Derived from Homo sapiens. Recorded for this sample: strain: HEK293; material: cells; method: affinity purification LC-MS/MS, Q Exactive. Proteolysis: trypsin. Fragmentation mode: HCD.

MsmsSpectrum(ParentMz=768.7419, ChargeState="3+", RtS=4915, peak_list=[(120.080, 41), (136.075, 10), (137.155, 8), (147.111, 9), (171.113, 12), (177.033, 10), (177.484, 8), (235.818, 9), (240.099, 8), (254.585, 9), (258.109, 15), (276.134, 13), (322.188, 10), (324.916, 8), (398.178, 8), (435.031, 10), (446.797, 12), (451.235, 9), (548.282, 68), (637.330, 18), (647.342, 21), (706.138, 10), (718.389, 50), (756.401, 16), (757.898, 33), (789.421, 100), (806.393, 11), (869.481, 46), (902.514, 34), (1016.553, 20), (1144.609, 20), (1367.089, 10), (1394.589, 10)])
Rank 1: VAATRQEIFQEQLAAVPEFR selected as M+1 [probable, 90%]
Molecular formula: C103H163N29O31
Protein: Coatomer subunit gamma-1 (COPG1, Q9Y678)
Protein positions: 605-624
Protein's organism: Homo sapiens
Precursor neutral mass: 2303.204 Da (M+1 peak)
Stretches of unproven order: V1-A2, A3-E7, F19-R20
Identified fragments:
* 120.080 = imm(F)
* 171.113 = b2
* 240.099 = internal QE-18
* 258.109 = internal QE
* 276.134 = internal FQ
* 322.188 = y2
* 451.235 = y3
* 548.282 = y4
* 637.330 = b11^2
* 647.342 = y5
* 718.389 = y6
* 756.401 = b7
* 757.898 = b13^2
* 789.421 = y7
* 869.481 = b8
* 902.514 = y8
* 1016.553 = b9
* 1144.609 = b10